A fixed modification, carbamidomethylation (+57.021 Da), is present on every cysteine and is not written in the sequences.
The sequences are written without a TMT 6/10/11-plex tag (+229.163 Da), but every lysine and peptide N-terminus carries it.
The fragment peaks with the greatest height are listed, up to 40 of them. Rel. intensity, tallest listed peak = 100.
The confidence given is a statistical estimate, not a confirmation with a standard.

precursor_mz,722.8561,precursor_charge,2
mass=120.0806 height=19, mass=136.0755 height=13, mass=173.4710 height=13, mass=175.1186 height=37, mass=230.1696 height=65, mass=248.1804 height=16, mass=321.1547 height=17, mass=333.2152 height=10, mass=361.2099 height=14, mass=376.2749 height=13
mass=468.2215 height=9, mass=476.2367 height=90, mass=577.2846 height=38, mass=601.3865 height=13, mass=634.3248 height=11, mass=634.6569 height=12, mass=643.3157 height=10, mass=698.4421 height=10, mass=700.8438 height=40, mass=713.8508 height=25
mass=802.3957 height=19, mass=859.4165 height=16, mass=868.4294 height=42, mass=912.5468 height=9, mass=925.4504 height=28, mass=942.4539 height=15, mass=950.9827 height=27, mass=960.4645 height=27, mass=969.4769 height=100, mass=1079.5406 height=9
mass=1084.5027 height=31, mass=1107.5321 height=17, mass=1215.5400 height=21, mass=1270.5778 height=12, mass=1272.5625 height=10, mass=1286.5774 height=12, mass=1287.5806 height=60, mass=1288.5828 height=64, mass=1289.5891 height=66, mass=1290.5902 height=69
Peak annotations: y1 +R (175.1186), y5 (643.3157), y7 +PQ (868.4294), y8 +T (969.4769), y9 +D (1084.5027), b1 +M (361.2099), b2 +D (476.2367), b3 +T (577.2846), b5 +PQ (802.3957), b6 +G (859.4165), b7 +T (960.4645), b8 +F (1107.5321), y2-NH3 (321.1547), y3-NH3 (468.2215), b7-H2O (942.4539), a1 (333.2152), a8 (1079.5406), parent-H2O 2+ (713.8508), Imm-F (120.0806), Imm-Y (136.0755), cleaved tag (230.1696)
Candidates:
* MDTPQGTFYR	almost certain
Modifications: only the fixed ones
Chemical formula: C61[13C]4H98N15[15N]O19S
Precursor mass error: -3.0 ppm
Intensity explained: 55%
Bond coverage: 8 of 9
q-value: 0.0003
Source protein: Uncharacterized protein (CTHT_0014990, G0S1V7)
Residues: 731-740
Taxon: Chaetomium thermophilum
Order taken from the database: P4-Q5

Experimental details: Sample origin: Thermochaetoides thermophila. Experimental condition: strain: CGMCC 3.17990; material: mycelium; medium: CCM medium; time: 3 days growth; temperature: 30, 50 and 55 °C mixed in one TMT set; fraction: 6. Cleaved with trypsin. MS instrument: Q Exactive Plus | fragmentation: HCD.